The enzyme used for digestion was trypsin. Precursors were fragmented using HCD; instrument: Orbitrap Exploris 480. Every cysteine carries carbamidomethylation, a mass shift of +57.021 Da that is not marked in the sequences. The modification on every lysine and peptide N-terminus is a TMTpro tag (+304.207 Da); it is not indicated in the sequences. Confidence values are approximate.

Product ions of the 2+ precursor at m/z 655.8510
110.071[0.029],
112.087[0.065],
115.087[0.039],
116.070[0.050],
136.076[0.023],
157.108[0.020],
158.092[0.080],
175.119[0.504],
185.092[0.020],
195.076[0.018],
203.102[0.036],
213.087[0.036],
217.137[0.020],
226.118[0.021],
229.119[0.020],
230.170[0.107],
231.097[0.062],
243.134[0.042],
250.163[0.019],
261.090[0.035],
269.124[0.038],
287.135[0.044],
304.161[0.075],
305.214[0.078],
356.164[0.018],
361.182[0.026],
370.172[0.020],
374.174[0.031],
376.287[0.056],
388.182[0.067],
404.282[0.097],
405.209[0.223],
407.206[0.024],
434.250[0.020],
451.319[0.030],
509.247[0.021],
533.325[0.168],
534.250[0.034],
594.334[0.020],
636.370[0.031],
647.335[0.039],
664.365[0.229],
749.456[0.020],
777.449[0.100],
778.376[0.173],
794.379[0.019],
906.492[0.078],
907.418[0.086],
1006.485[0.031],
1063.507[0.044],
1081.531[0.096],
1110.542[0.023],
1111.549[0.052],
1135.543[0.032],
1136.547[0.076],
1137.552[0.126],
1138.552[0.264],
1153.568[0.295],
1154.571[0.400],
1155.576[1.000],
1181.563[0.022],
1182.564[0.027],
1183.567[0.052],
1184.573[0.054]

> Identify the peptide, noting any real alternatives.
VEMLETER - 99%

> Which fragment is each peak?
175.12 [y1]; 664.37 [b3]; 405.21 [y3]; 778.38 [y6]; 533.33 [b2]; 777.45 [b4]; 404.28 [b1]; 907.42 [y7]; 158.09 [y1-NH3]; 305.21 [whole tag]; 906.49 [b5]; 304.16 [y2]; 388.18 [y3-NH3]; 112.09 [imm R-NH3]; 376.29 [a1]; 287.14 [y2-NH3]; 647.34 [y5]; 534.25 [y4]; 374.17 [internal EML]; 636.37 [a3]; 749.46 [a4]; 157.11 [y1-H2O]; 356.16 [internal EML-H2O]

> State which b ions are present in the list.
b1, b2, b3, b4 and b5.

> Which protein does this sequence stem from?
Nuclear mitotic apparatus protein 1 (NUMA1, Q14980), residues 436 to 443.